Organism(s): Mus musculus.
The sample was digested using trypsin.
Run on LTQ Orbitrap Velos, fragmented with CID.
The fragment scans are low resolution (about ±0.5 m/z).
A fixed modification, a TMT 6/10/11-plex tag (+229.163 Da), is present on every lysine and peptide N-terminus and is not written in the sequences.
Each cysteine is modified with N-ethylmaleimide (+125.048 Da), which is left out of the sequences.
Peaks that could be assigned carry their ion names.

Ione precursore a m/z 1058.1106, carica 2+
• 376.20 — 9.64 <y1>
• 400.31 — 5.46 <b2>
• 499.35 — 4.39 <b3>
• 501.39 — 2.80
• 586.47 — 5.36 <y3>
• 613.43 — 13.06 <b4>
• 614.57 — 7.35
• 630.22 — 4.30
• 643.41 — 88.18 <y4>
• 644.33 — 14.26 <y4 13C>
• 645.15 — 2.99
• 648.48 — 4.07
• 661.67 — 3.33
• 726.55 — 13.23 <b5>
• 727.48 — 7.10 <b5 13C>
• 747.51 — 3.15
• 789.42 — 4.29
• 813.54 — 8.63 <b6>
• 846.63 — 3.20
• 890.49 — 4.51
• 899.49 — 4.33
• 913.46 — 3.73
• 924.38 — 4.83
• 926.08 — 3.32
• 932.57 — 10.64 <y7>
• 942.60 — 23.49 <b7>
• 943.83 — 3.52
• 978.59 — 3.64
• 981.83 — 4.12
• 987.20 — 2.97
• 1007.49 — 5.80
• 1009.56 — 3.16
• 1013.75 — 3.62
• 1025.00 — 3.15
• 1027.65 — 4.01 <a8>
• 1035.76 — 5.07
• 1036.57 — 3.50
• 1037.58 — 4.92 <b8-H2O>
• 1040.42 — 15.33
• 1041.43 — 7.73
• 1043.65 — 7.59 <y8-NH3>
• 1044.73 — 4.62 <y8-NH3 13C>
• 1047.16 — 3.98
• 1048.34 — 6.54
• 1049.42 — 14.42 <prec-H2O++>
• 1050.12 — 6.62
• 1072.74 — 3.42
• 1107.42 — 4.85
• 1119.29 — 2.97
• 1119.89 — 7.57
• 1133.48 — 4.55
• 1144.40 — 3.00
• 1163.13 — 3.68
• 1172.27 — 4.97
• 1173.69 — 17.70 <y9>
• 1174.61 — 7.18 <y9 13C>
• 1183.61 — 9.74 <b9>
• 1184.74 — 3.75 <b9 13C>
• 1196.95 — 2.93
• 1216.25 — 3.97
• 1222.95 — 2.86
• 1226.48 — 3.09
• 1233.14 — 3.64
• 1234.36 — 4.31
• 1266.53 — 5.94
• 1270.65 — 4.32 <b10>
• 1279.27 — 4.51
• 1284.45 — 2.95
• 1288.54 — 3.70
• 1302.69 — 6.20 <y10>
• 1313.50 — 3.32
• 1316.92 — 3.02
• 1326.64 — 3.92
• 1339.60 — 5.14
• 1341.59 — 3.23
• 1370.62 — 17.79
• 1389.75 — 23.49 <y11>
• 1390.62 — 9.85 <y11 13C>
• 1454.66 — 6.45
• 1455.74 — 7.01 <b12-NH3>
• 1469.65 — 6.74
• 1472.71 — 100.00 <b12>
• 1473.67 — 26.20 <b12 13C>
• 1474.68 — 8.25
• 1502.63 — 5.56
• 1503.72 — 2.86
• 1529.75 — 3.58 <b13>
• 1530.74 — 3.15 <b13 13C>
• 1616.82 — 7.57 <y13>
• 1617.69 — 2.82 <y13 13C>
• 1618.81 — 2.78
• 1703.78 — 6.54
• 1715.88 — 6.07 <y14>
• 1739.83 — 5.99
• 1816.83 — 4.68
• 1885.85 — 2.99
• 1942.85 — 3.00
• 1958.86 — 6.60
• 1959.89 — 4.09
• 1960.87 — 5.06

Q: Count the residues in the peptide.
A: 16 residues.

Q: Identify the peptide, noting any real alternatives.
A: {"GIVNLSELQSSDGPLK": "99%"}

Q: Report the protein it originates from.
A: All trans-polyprenyl-diphosphate synthase PDSS2 (Pdss2, Q33DR3), residues 165 to 180.

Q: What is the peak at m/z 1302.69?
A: m/z 1302.69 is due to y10, that is, the last 10 residues (ELQSSDGPLK), charge 1+.

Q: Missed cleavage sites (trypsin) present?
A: None were missed.